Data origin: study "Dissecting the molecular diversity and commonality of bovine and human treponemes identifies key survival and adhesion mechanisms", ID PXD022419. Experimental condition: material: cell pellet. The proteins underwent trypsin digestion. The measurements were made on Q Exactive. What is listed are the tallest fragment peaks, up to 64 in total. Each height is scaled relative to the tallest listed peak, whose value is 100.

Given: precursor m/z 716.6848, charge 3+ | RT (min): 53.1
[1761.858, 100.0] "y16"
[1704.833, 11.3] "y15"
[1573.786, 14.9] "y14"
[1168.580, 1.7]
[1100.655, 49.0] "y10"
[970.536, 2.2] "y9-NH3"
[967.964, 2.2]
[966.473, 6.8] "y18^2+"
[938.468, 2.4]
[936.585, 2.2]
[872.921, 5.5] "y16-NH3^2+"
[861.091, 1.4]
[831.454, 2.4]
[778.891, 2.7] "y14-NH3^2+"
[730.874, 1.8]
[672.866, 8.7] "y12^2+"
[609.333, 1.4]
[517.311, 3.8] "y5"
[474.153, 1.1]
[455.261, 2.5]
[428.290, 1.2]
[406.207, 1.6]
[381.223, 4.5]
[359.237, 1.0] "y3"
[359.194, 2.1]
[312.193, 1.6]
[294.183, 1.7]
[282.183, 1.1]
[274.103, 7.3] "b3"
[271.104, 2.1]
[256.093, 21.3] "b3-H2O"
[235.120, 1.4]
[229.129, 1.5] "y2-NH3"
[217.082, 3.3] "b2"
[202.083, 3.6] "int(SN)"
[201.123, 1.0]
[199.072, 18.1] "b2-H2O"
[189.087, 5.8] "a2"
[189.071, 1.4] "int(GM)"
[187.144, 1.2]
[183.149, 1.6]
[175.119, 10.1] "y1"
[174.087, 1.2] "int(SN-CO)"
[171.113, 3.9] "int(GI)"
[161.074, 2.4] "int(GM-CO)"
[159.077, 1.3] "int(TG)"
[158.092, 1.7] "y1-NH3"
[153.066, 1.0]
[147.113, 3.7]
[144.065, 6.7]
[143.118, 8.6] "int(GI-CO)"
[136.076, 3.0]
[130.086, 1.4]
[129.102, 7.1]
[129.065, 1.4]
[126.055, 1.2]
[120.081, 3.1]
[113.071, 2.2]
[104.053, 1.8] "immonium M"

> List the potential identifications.
* DTGIGMNDEDIRSNLGTIAR (confidence 99%)

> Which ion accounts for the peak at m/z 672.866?
The peak at m/z 672.866 is y12^2+: the last 12 residues (EDIRSNLGTIAR), charge 2+.

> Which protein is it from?
Chaperone protein HtpG (htpG, A0AAE6M825, Treponema phagedenis), residues 77 to 96.

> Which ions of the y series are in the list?
y1, y3, y5, y10, y12, y14, y15, y16 and y18.